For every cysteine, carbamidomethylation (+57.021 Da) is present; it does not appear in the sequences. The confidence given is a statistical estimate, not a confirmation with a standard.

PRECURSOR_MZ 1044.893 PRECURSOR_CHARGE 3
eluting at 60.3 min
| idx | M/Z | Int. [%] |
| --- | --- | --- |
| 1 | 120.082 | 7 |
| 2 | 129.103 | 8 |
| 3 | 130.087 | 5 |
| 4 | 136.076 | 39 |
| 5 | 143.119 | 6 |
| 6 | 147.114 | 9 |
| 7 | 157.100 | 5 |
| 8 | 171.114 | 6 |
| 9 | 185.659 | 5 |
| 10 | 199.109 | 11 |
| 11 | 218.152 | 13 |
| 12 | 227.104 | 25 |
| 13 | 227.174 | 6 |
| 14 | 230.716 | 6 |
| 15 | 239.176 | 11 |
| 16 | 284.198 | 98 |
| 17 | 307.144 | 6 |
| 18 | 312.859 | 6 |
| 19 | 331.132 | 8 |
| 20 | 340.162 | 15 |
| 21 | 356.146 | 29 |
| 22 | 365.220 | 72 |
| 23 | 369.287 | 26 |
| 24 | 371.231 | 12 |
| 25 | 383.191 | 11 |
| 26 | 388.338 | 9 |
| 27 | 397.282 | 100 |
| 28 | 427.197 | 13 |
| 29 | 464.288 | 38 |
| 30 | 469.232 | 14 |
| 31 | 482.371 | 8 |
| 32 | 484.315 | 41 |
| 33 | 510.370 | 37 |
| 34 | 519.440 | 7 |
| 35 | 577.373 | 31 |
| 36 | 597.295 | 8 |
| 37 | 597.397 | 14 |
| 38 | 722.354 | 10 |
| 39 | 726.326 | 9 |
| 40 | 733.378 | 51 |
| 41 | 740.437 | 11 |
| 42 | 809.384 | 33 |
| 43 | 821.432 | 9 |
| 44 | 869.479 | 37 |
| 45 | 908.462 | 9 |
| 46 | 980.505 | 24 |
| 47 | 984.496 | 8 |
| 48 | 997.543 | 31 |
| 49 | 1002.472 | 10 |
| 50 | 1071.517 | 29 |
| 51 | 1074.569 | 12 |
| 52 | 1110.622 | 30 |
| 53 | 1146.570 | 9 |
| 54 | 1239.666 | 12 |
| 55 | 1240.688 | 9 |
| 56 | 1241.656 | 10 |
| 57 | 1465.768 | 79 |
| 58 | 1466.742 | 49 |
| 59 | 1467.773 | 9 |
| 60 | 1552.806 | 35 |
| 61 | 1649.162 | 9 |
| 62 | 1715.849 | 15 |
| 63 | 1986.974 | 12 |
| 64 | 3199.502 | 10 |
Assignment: GLILISPQNPLGDVYSPEELQEYLVFAK (0.99)
PTMs: none | Molecular formula: C146H226N32O44 | Calculated monoisotopic mass: 3131.6431 Da | Matched intensity: 73% | Protein: 1-aminocyclopropane-1-carboxylate synthase-like protein 1 (ACCS, Q96QU6) | Position in protein: 250-277 | Precursor neutral mass: 3131.657 Da | Order not fixed by the main ion series: G1-L2, P7-L11, G12-V14, P17-E18
Ion assignments:
ion	m/z
immonium F	120.082
y1-H2O	129.103
y1-NH3	130.087
immonium Y	136.076
a2	143.119
y1	147.114
b2	171.114
internal-PE-CO	199.109
y2	218.152
internal-PE	227.104
internal-LI	227.174
b3	284.198
internal-PQN	340.162
internal-PEE	356.146
y3	365.220
a4	369.287
internal-PLGD	383.191
b4	397.282
internal-SPQN	427.197
y4	464.288
internal-PEEL	469.232
a5	482.371
b5	510.370
y5	577.373
b6	597.397
y12²⁺	733.378
y6	740.437
y7	869.479
y8-NH3	980.505
y8	997.543
y9	1110.622
y10	1239.666
y12	1465.768
y13	1552.806
y14	1715.849
y17	1986.974

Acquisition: Derived from Homo sapiens. Enzyme: trypsin. Fragmented using HCD.